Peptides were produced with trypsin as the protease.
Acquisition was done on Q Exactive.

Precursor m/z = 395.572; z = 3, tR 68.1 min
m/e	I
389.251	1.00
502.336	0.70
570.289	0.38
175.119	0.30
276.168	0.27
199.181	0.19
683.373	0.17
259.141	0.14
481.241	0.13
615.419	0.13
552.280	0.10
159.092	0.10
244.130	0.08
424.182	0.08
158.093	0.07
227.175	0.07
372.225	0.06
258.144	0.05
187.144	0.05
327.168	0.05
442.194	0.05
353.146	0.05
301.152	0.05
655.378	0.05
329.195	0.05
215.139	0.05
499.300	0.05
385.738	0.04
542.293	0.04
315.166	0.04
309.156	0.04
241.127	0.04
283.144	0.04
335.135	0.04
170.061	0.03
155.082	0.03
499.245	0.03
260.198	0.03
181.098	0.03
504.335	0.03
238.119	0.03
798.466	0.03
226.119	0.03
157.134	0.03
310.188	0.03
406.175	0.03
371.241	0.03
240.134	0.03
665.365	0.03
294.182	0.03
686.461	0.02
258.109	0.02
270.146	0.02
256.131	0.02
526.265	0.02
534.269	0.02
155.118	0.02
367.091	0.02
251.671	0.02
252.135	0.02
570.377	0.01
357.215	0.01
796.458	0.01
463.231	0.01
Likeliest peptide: KDGPTALILTR (very high, 99%)
Modifications: none
Elemental formula: C52H93N15O16
Share of listed intensity explained: 81%
Cleavages seen: 8 of 10
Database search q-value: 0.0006
Residues the ladder does not order: K1-D2, P4-T5
Identified fragments:
internal-GP: 155.082
y1-NH3: 158.093
y1: 175.119
internal-LT-CO: 187.144
internal-LI-CO: 199.181
internal-LT: 215.139
b2-H2O: 226.119
internal-LI: 227.175
internal-GPT-H2O: 238.119
b5-H2O 2+: 241.127
b2: 244.130
y4 2+: 251.671
internal-PTA-H2O: 252.135
internal-GPT: 256.131
y2-NH3: 259.141
internal-PTA: 270.146
y2: 276.168
b3-H2O: 283.144
b3: 301.152
internal-GPTA: 327.168
y3-H2O: 371.241
y3-NH3: 372.225
y3: 389.251
b5-H2O: 481.241
y4: 502.336
a6: 542.293
b6-H2O: 552.280
b6: 570.289
y5: 615.419
a7: 655.378
b7-H2O: 665.365
b7: 683.373
y6: 686.461
b8: 796.458